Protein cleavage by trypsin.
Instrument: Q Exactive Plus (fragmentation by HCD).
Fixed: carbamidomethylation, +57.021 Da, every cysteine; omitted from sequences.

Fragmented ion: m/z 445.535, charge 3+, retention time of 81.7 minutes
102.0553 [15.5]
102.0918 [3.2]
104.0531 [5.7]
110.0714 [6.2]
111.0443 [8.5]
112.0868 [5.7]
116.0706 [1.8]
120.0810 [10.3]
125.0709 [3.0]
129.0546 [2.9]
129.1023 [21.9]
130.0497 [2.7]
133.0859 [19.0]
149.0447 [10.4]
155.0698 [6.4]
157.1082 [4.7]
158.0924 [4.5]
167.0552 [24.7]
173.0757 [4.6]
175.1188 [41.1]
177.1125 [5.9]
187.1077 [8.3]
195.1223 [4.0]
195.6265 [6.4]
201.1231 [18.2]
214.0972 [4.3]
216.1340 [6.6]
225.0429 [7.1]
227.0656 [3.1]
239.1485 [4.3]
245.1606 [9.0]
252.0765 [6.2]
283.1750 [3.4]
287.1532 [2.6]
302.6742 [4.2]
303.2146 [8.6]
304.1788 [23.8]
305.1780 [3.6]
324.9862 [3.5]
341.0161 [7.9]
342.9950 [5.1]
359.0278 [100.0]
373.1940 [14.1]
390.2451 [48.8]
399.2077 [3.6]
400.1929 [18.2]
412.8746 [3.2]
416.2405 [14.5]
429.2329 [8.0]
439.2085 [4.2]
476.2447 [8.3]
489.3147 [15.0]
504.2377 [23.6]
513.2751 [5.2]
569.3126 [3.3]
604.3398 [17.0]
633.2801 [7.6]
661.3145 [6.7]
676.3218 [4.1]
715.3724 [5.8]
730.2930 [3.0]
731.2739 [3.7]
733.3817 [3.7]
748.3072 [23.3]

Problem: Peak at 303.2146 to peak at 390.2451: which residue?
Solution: Difference 87.0305, in line with serine (S) (residue mass 87.0320).

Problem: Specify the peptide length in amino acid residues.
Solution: It contains 10 residues.

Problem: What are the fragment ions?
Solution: 175.1188 (y1 +R); 303.2146 (y2 +K); 390.2451 (y3 +S); 195.6265 (y3^2); 489.3147 (y4 +V); 245.1606 (y4^2); 604.3398 (y5 +D); 302.6742 (y5^2); 733.3817 (y6 +E); 304.1788 (b2 +RF); 157.1082 (y1-H2O); 158.0924 (y1-NH3); 715.3724 (y6-H2O); 287.1532 (b2-NH3); 373.1940 (b3-H3PO4); 504.2377 (b4-H3PO4); 633.2801 (b5-H3PO4); 748.3072 (b6-H3PO4); 412.8746 (p-H3PO4^3); 187.1077 (VS internal); 216.1340 (SK internal); 102.0553 (imm(E)); 104.0531 (imm(M)); 112.0868 (imm(R-NH3)); 120.0810 (imm(F))

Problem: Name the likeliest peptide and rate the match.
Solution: RFS[+79.9663]MEDVSKR
ID confidence: 99%

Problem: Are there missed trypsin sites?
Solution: Uncut after R1 and K9; total 2.